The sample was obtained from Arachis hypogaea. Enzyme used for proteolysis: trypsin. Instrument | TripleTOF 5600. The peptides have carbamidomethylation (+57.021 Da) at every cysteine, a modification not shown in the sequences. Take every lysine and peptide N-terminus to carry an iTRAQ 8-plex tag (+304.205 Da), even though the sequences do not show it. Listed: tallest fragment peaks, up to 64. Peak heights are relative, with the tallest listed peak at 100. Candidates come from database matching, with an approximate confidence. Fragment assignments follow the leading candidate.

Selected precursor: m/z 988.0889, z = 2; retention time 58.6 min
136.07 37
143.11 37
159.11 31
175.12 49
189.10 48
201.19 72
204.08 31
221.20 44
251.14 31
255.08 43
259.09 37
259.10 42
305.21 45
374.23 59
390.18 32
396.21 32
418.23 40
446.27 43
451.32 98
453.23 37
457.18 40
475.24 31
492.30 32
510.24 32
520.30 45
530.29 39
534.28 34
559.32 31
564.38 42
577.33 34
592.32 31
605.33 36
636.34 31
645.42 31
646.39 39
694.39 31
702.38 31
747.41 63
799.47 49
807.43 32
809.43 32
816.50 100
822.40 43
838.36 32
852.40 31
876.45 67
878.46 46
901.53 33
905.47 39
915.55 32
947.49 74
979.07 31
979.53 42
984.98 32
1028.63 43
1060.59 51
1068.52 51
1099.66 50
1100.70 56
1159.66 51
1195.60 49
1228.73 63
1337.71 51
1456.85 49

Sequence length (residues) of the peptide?
It contains 17 residues.

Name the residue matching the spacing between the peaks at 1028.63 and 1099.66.
The interval measures 71.03 and matches alanine (A), residue mass 71.04.

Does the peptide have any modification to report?
No reportable modification.

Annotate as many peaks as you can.
- y1, 175.12
- tag ion, 305.21
- y4, 446.27
- a2, 492.30
- b2, 520.30
- y5-NH3, 530.29
- b3-H2O, 559.32
- b3, 577.33
- y6, 646.39
- b5, 747.41
- y8-NH3, 799.47
- y8, 816.50
- y9, 915.55
- b7, 947.49
- p-H2O²⁺, 979.07
- y10, 1028.63
- b8, 1060.59
- y11, 1099.66
- b9, 1159.66
- y12, 1228.73

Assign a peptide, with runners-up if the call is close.
SQGGIEALVGLVTTVAR
Confidence: 99%
Runners-up: nothing close

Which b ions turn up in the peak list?
b2, b3, b5, b7, b8 and b9.

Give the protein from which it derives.
Signal recognition particle subunit SRP72 (Ahy_A03g010195, A0A445DLY7), residues 489 to 505 (other genes whose proteins hold it: 3).